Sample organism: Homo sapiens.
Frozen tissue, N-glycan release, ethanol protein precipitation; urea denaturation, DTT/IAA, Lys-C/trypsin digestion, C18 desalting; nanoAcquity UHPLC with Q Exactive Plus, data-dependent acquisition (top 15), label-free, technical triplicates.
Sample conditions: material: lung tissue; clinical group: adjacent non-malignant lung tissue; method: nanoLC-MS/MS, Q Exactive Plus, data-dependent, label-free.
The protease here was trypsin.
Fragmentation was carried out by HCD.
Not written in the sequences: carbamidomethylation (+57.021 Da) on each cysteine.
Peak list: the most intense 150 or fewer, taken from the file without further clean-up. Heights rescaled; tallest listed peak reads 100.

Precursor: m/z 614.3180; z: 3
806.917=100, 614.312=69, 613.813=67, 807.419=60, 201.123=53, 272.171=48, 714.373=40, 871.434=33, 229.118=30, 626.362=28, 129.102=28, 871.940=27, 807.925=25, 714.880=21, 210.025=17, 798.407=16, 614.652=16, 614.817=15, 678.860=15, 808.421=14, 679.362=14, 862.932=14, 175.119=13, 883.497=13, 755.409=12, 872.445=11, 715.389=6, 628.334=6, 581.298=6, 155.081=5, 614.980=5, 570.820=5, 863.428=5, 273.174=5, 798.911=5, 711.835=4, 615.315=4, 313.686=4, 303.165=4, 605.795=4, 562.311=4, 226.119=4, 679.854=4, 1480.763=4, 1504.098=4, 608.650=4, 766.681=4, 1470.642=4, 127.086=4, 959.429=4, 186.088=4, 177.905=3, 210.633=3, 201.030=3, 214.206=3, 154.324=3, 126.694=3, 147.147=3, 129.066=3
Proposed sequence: VEGQATDEKKEPKEPR (confidence 99%)
Formula: C77H129N23O29 | Mass error: -0.3 ppm | Intensity explained: 68% | Protein: SWI/SNF complex subunit SMARCC2 (SMARCC2, Q8TAQ2) | Residues: 761-776 | Taxon: Homo sapiens | Precursor neutral mass: 1839.932 Da | Order not fixed by the main ion series: G3-Q4, E8-K9, P12-E14
Annotation: y1 at 175.119; y2 at 272.171; y5 at 626.362; y5²⁺ at 313.686; y6 at 755.409; y7 at 883.497; y9²⁺ at 570.820; y10²⁺ at 628.334; y11²⁺ at 678.860; y12²⁺ at 714.373; y14²⁺ at 806.917; y15²⁺ at 871.434; y15³⁺ at 581.298; b2 at 229.118; y9-NH3²⁺ at 562.311; y14-NH3²⁺ at 798.407; y15-NH3²⁺ at 862.932; a2 at 201.123; int. GQ at 186.088; y2 isotope at 273.174; y11²⁺ isotope at 679.362; y12²⁺ isotope at 714.880; y14-NH3²⁺ isotope at 798.911; y14²⁺ isotope at 807.419; y14²⁺ 2nd isotope at 807.925; y14²⁺ 3rd isotope at 808.421; y15-NH3²⁺ isotope at 863.428; y15²⁺ isotope at 871.940; y15²⁺ 2nd isotope at 872.445